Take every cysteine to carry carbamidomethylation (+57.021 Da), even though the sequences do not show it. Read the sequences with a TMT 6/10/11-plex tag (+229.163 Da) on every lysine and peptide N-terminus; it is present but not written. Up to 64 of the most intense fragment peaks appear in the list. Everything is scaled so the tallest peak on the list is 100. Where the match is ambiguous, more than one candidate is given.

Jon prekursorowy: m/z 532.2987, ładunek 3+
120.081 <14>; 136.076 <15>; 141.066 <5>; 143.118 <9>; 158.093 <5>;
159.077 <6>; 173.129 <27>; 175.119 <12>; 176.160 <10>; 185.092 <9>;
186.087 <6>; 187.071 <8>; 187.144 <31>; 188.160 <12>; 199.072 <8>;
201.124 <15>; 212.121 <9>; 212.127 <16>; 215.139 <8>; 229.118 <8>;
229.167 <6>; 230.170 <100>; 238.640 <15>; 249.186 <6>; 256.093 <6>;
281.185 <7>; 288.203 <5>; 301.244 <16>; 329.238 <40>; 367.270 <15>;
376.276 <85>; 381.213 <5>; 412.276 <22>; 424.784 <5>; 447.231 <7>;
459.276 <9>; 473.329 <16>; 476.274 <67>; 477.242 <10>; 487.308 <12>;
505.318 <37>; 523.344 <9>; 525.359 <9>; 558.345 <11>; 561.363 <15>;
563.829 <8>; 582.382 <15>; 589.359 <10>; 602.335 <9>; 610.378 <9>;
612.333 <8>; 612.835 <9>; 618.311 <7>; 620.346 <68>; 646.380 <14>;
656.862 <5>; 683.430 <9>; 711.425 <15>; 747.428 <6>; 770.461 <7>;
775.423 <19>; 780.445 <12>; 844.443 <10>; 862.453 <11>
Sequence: VM[Oxidation]IGESIDEK [0.99]
Theoretical neutral mass: 1593.8690 Da; Intensity explained: 63%; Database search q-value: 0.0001; Precursor neutral mass: 1593.874 Da
Ion assignments: 159.077 = int(GE-CO) | 173.129 = int(SI-CO) | 187.071 = int(GE) | 201.124 = int(SI) | 229.118 = int(ID) | 230.170 = whole tag | 301.244 = a1 | 329.238 = b1 | 376.276 = y1 | 412.276 = b2-CH4SO | 476.274 = b2 | 487.308 = y2-H2O | 505.318 = y2 | 525.359 = b3-CH4SO | 561.363 = a3 | 582.382 = b4-CH4SO | 589.359 = b3 | 602.335 = y3-H2O | 620.346 = y3 | 646.380 = b4 | 711.425 = b5-CH4SO | 747.428 = a5 | 775.423 = b5 | 844.443 = b6-H2O | 862.453 = b6

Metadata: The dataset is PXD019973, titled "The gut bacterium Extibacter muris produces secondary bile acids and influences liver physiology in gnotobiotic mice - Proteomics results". The sample was obtained from Mus musculus. Sample details: material: liver. The peptides result from digestion with trypsin. Mass spectrometer used: Q Exactive HF.